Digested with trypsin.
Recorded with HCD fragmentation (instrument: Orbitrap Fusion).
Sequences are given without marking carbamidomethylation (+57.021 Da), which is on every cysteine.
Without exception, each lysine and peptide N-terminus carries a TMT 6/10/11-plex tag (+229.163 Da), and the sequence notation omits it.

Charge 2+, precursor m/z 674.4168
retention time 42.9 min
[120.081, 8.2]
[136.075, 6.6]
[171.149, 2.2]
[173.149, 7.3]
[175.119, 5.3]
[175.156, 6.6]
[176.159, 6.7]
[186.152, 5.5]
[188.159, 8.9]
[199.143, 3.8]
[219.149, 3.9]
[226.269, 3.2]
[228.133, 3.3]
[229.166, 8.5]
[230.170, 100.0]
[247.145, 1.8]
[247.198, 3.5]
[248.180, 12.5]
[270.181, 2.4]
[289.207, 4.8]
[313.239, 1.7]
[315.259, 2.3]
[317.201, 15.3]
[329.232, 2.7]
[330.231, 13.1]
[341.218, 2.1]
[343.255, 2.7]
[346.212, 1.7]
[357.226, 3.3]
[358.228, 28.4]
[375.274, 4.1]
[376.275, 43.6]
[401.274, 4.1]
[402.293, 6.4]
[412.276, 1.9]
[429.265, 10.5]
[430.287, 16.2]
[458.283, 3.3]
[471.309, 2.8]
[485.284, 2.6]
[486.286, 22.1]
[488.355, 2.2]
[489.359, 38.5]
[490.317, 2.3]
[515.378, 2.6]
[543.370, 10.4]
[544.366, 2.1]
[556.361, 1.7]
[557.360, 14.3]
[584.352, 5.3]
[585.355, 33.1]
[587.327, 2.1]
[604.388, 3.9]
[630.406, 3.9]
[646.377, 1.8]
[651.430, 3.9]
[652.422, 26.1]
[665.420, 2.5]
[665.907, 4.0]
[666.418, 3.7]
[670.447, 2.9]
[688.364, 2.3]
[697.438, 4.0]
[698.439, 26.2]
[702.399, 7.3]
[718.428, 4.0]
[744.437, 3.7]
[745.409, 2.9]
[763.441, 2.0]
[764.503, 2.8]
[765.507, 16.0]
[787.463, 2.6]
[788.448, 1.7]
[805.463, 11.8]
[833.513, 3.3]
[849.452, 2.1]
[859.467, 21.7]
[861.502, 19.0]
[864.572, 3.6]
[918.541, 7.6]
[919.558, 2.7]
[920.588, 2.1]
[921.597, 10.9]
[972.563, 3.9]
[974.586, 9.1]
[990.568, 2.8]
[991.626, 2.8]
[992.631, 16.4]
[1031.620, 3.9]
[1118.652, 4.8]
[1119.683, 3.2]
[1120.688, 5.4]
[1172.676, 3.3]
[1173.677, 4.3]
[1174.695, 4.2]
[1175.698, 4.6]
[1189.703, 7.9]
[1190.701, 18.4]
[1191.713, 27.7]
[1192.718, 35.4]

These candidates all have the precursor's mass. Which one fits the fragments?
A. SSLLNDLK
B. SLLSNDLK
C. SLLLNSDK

Selected: B, SLLSNDLK. The b and y ion matches total 10 for A, 14 for B and 8 for C.

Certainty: near certain
Marked peaks: cleaved tag (230.170), a1 (289.207), b1 (317.201), y1 (376.275), a2 (402.293), b2-H2O (412.276), b2 (430.287), y2 (489.359), a3 (515.378), b3 (543.370), y3 (604.388), b4 (630.406), p-H2O++ (665.420), p-NH3++ (665.907), y4 (718.428), b5 (744.437), y5-H2O (787.463), y5-NH3 (788.448), y5 (805.463), b6 (859.467), y6 (918.541), b7 (972.563), y7 (1031.620)